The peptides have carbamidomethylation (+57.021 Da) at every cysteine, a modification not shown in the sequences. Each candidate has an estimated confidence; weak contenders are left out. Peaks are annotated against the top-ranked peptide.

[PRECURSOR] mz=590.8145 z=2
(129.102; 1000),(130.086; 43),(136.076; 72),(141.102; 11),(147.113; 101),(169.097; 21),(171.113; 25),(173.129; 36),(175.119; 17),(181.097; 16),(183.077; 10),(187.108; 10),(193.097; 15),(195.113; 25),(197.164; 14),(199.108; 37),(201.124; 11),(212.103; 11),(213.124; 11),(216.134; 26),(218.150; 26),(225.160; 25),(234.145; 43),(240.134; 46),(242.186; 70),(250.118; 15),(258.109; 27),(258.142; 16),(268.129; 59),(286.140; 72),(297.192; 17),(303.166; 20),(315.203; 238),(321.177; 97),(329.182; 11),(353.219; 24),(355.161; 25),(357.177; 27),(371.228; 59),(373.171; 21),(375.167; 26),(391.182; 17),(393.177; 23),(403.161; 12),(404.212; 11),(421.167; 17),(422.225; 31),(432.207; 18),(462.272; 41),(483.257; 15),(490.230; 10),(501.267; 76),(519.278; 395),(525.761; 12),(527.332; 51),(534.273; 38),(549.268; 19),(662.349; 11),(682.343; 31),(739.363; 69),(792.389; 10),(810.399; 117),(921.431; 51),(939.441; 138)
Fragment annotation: 129.10 is y1-H2O, 130.09 is y1-NH3, 136.08 is immonium Y, 147.11 is y1, 171.11 is internal-PT-CO, 181.10 is internal-PT-H2O, 199.11 is internal-PT, 216.13 is y2-H2O, 225.16 is b2-NH3, 234.15 is y2, 242.19 is b2, 258.11 is internal-EAG, 268.13 is internal-PTS-H2O, 286.14 is internal-PTS, 303.17 is y3-H2O, 321.18 is y3, 329.18 is internal-KEA, 353.22 is b3-H2O, 371.23 is b3, 373.17 is internal-PTSS, 404.21 is y4-H2O, 422.23 is y4, 501.27 is y5-H2O, 519.28 is y5, 525.76 is y10-NH3^2, 534.27 is y10^2, 662.35 is b6, 682.34 is y6, 739.36 is y7, 792.39 is y8-H2O, 810.40 is y8, 921.43 is y9-H2O, 939.44 is y9
ID: LKEAGYPTSSK
Estimated probability: 0.99
Mods: none; Elemental formula: C52H85N13O18; Precursor mass error: +0.8 ppm; Explained intensity: 77%; Backbone bonds with an ion: 10 of 10; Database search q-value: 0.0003; From protein: DNA-directed RNA polymerase subunit beta (rpoB, Q73JJ7); Residues: 1000-1010; Order taken from the database: none

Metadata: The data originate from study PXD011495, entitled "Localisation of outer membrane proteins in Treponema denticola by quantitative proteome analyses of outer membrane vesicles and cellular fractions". This one is from Treponema denticola ATCC 35405. The sample: strain: ATCC 35405. Proteolysis: trypsin. Fragmentation was carried out by HCD, with Q Exactive as the instrument.